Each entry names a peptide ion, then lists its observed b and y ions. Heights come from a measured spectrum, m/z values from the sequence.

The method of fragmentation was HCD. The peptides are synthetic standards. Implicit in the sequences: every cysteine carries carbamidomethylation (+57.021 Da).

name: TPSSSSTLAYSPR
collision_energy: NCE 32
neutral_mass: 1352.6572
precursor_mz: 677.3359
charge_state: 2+
moz: [175.12, 199.11, 272.17, 286.14, 359.20, 373.17, 460.20, 522.27, 547.24, 578.29, 593.30, 626.81, 648.28, 706.39, 761.37, 807.44, 832.40, 894.47, 981.50, 995.47, 1068.53, 1082.50, 1155.56, 1252.62]
y: [5, 56, 16, 16, 35, 10, 5, 38, 3, 1, 68, 61, 2, 41, 2, 40, 2, 59, 58, 1, 68, 1, 100, 6]
assignment: ["y1", "b2", "y2", "b3", "y3", "b4", "b5", "y4", "b6", "y11²⁺", "y5", "y12²⁺", "b7", "y6", "b8", "y7", "b9", "y8", "y9", "b10", "y10", "b11", "y11", "y12"]

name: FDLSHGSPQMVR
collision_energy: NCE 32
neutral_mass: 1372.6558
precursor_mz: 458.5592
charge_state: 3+
moz: [175.12, 203.12, 263.10, 267.15, 274.19, 300.64, 315.67, 329.15, 372.67, 405.23, 456.23, 499.75, 533.29, 556.29, 600.28, 600.28, 613.80, 630.34, 657.30, 717.37, 744.33, 774.39, 911.45, 969.44, 998.48]
y: [35, 4, 29, 1, 38, 2, 21, 2, 3, 44, 95, 42, 23, 21, 1, 1, 51, 68, 3, 25, 12, 100, 13, 2, 7]
assignment: ["y1", "y3²⁺", "b2", "y4²⁺", "y2", "b5²⁺", "y5²⁺", "b6²⁺", "b7²⁺", "y3", "y8²⁺", "y9²⁺", "y4", "y10²⁺", "b5", "b11²⁺", "y11²⁺", "y5", "b6", "y6", "b7", "y7", "y8", "b9", "y9"]

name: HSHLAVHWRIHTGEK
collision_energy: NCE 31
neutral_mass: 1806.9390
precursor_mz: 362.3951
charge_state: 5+
moz: [147.11, 167.09, 181.58, 217.62, 225.10, 238.12, 261.47, 273.64, 276.16, 286.15, 323.18, 333.18, 362.16, 375.53, 388.54, 391.71, 413.23, 420.74, 421.56, 434.22, 445.24, 458.91, 475.24, 513.78, 546.28, 562.80, 571.28, 582.31, 619.34, 631.84, 645.35, 667.36, 840.47, 1026.55]
y: [70, 6, 44, 10, 80, 35, 4, 29, 13, 2, 8, 80, 100, 25, 46, 11, 2, 8, 9, 37, 16, 12, 19, 39, 29, 14, 10, 37, 9, 3, 22, 7, 3, 9]
assignment: ["y1", "y3²⁺", "b3²⁺", "y4²⁺", "b2", "b4²⁺", "b7³⁺", "b5²⁺", "y2", "y5²⁺", "b6²⁺", "y3", "b3", "b9³⁺", "y9³⁺", "b7²⁺", "b10³⁺", "y7²⁺", "y10³⁺", "y4", "y11³⁺", "b11³⁺", "b4", "y8²⁺", "b5", "b9²⁺", "y5", "y9²⁺", "b10²⁺", "y10²⁺", "b6", "y11²⁺", "y7", "y8"]

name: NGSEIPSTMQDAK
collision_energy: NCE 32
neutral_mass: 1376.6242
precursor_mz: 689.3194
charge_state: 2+
moz: [147.11, 172.07, 218.15, 259.10, 333.18, 388.15, 439.21, 461.24, 495.75, 501.23, 592.28, 693.32, 780.36, 877.41, 990.49, 1119.54, 1206.57, 1263.59]
y: [1, 10, 3, 6, 3, 21, 6, 4, 1, 2, 4, 4, 4, 100, 10, 5, 2, 1]
assignment: ["y1", "b2", "y2", "b3", "y3", "b4", "y8²⁺", "y4", "y9²⁺", "b5", "y5", "y6", "y7", "y8", "y9", "y10", "y11", "y12"]

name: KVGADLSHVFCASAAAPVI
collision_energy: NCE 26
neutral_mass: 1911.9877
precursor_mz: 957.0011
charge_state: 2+
moz: [132.10, 231.17, 328.22, 399.26, 471.26, 643.32, 671.37, 686.84, 722.36, 757.87, 779.39, 793.39, 841.92, 891.45, 907.50, 1054.57, 1214.60, 1285.64, 1443.70, 1514.74, 1585.78]
y: [2, 4, 100, 20, 3, 7, 4, 8, 20, 67, 9, 100, 18, 27, 13, 6, 3, 3, 4, 5, 15]
assignment: ["y1", "y2", "y3", "y4", "b5", "b12²⁺", "b7", "b13²⁺", "b14²⁺", "b15²⁺", "y15²⁺", "b16²⁺", "b17²⁺", "b18²⁺", "b9", "b10", "b11", "b12", "b14", "b15", "b16"]

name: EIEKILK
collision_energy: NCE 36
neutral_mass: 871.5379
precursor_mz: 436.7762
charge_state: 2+
moz: [147.11, 243.13, 260.20, 315.71, 372.18, 373.28, 500.27, 501.38, 613.36, 630.42, 726.44, 743.50]
y: [100, 13, 74, 2, 3, 36, 3, 27, 5, 51, 1, 6]
assignment: ["y1", "b2", "y2", "y5²⁺", "b3", "y3", "b4", "y4", "b5", "y5", "b6", "y6"]

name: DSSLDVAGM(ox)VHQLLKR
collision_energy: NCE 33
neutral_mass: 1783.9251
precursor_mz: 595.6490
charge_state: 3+
moz: [175.12, 203.07, 290.10, 303.21, 397.75, 403.18, 416.30, 447.29, 518.21, 520.81, 529.38, 549.32, 584.83, 634.37, 657.44, 691.88, 748.42, 791.94, 794.50, 893.57, 1097.62, 1168.66]
y: [27, 16, 12, 9, 7, 5, 6, 4, 6, 5, 7, 41, 79, 53, 15, 100, 30, 20, 24, 5, 5, 4]
assignment: ["y1", "b2", "b3", "y2", "y6²⁺", "b4", "y3", "y7²⁺", "b5", "y8²⁺", "y4", "y9²⁺", "y10²⁺", "y11²⁺", "y5", "y12²⁺", "y13²⁺", "y14²⁺", "y6", "y7", "y9", "y10"]

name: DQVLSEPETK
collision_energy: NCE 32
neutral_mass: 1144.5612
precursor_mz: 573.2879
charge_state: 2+
moz: [147.11, 244.09, 248.16, 343.16, 345.67, 377.20, 402.21, 451.75, 456.25, 474.26, 543.28, 603.30, 672.32, 690.33, 803.41, 902.48]
y: [2, 100, 13, 24, 1, 1, 1, 1, 5, 50, 1, 5, 2, 30, 39, 23]
assignment: ["y1", "b2", "y2", "b3", "y6²⁺", "y3", "y7²⁺", "y8²⁺", "b4", "y4", "b5", "y5", "b6", "y6", "y7", "y8"]

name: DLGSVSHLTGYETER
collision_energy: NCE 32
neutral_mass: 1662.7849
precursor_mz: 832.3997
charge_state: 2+
moz: [175.12, 229.12, 286.14, 304.16, 373.17, 405.21, 405.21, 472.24, 534.25, 553.27, 559.27, 565.78, 596.78, 646.32, 680.82, 689.83, 696.33, 697.32, 718.34, 754.34, 774.89, 809.42, 855.38, 910.46, 967.48, 968.47, 1105.53, 1130.55, 1192.56, 1259.59, 1291.63, 1360.64, 1378.66, 1435.68, 1489.68]
y: [19, 24, 18, 3, 20, 16, 16, 4, 8, 24, 5, 1, 26, 10, 3, 12, 19, 9, 33, 40, 23, 14, 100, 6, 3, 81, 46, 6, 77, 5, 12, 2, 4, 11, 2]
assignment: ["y1", "b2", "b3", "y2", "b4", "y3", "b8²⁺", "b5", "y4", "y9²⁺", "b6", "b11²⁺", "y10²⁺", "y11²⁺", "b13²⁺", "y12²⁺", "b7", "y5", "y13²⁺", "y6", "y14²⁺", "b8", "y7", "b9", "b10", "y8", "y9", "b11", "y10", "b12", "y11", "b13", "y12", "y13", "b14"]

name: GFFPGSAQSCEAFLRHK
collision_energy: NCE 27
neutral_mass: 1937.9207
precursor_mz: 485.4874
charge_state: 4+
moz: [147.11, 205.10, 284.17, 350.72, 352.17, 354.18, 383.19, 386.23, 425.88, 440.27, 449.22, 450.76, 506.24, 529.93, 530.77, 553.36, 574.29, 578.95, 593.27, 638.32, 664.31, 673.84, 700.43, 717.35, 745.86, 771.46, 794.39, 900.51, 1060.54, 1147.57]
y: [8, 25, 3, 2, 13, 2, 3, 6, 1, 6, 1, 7, 2, 100, 19, 9, 76, 27, 9, 25, 4, 8, 9, 8, 27, 8, 11, 5, 1, 1]
assignment: ["y1", "b2", "y2", "y5²⁺", "b3", "y8³⁺", "y9³⁺", "y6²⁺", "y10³⁺", "y3", "b4", "y7²⁺", "b5", "y14³⁺", "y8²⁺", "y4", "y9²⁺", "y15³⁺", "b6", "y10²⁺", "b7", "y11²⁺", "y5", "y12²⁺", "y13²⁺", "y6", "y14²⁺", "y7", "y8", "y9"]

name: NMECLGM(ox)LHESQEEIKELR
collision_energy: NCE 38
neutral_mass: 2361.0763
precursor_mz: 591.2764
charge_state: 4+
moz: [175.12, 246.09, 288.20, 329.72, 375.13, 417.25, 466.57, 545.34, 566.30, 572.29, 609.98, 630.83, 658.42, 699.35, 755.90, 787.47, 857.93, 916.51, 1044.57, 1131.60, 1260.64]
y: [100, 24, 46, 6, 8, 52, 11, 77, 10, 9, 9, 21, 39, 60, 22, 25, 23, 32, 9, 51, 41]
assignment: ["y1", "b2", "y2", "y5²⁺", "b3", "y3", "y11³⁺", "y4", "y9²⁺", "y14³⁺", "y15³⁺", "y10²⁺", "y5", "y11²⁺", "y12²⁺", "y6", "y14²⁺", "y7", "y8", "y9", "y10"]

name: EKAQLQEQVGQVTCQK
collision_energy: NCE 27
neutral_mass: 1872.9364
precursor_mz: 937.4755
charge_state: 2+
moz: [147.11, 258.14, 275.17, 329.18, 435.20, 457.24, 536.25, 570.32, 635.32, 698.38, 709.36, 763.38, 773.39, 800.39, 808.91, 820.40, 827.43, 864.42, 872.95, 919.47, 955.48, 1047.53, 1054.55, 1111.57, 1176.57, 1239.63, 1304.63, 1338.70, 1417.71, 1439.75, 1545.77, 1599.78, 1616.81]
y: [7, 16, 6, 16, 38, 14, 60, 17, 30, 16, 3, 10, 9, 3, 18, 100, 13, 2, 27, 48, 13, 35, 35, 10, 54, 12, 65, 25, 41, 15, 14, 9, 28]
assignment: ["y1", "b2", "y2", "b3", "y3", "b4", "y4", "b5", "y5", "b6", "y12²⁺", "y6", "y13²⁺", "b14²⁺", "y14²⁺", "y7", "b7", "b15²⁺", "y15²⁺", "y8", "b8", "y9", "b9", "b10", "y10", "b11", "y11", "b12", "y12", "b13", "y13", "b14", "y14"]